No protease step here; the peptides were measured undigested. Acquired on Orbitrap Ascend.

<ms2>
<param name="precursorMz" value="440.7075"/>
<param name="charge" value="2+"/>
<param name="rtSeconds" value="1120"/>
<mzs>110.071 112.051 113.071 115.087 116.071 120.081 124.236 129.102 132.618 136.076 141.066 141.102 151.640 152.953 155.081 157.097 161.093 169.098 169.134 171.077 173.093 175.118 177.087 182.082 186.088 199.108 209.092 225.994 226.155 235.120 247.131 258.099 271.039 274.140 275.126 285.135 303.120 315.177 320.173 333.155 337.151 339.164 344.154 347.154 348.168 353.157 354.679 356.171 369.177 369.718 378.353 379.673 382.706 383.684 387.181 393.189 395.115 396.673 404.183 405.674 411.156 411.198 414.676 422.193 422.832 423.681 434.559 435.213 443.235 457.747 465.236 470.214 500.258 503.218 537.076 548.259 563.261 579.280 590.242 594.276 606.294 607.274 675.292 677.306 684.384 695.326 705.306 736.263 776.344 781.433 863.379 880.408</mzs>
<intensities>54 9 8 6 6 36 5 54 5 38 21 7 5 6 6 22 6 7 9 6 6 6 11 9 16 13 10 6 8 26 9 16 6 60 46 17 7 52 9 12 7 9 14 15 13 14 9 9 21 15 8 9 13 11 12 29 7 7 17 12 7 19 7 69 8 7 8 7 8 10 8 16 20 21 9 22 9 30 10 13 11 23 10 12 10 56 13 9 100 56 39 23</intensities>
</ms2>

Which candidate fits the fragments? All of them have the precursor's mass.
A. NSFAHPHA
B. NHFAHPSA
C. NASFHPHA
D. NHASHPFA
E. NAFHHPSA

E

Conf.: firm, 99%
Peak annotations: {"177.087": "y2+", "274.140": "y3+", "411.198": "y4+", "548.259": "y5+", "695.326": "y6+", "348.168": "y6++", "383.684": "y7++", "186.088": "b2+", "333.155": "b3+", "470.214": "b4+", "607.274": "b5+", "393.189": "y4-H2O+", "677.306": "y6-H2O+", "339.164": "y6-H2O++", "590.242": "b5-NH3+", "344.154": "b6-NH3++", "387.181": "b7-H2O++", "579.280": "a5+", "880.408": "precursor+", "356.171": "int. AFH", "422.193": "int. FHH", "110.071": "Imm-H", "120.081": "Imm-F"}